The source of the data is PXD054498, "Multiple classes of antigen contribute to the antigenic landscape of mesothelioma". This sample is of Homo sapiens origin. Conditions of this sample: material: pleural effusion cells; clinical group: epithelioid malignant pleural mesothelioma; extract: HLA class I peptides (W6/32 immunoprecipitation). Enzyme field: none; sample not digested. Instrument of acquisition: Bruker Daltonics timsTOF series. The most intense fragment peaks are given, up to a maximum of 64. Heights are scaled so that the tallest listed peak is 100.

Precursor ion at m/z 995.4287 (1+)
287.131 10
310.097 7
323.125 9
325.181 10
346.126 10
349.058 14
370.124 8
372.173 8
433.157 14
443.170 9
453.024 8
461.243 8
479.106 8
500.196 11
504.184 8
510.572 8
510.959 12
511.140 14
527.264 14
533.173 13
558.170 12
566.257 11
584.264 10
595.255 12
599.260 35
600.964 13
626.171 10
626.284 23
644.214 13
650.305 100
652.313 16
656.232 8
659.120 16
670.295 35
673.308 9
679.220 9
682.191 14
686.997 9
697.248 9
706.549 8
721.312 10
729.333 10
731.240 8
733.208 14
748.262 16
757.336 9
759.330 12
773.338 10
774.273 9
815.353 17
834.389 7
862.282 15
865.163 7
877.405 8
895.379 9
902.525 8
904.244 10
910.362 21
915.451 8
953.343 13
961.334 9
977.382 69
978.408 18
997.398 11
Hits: {"TEDPGVASGY": "99%"}
PTMs: none
Monoisotopic mass: 994.4244 Da
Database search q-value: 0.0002
Observed mass: 994.421 Da
Ion assignments:
- 325.181: internal-PGVA
- 346.126: b3
- 443.170: b4
- 500.196: b5
- 599.260: b6
- 650.305: y7
- 670.295: b7
- 729.333: a8
- 757.336: b8
- 977.382: parent-18
- 978.408: parent-17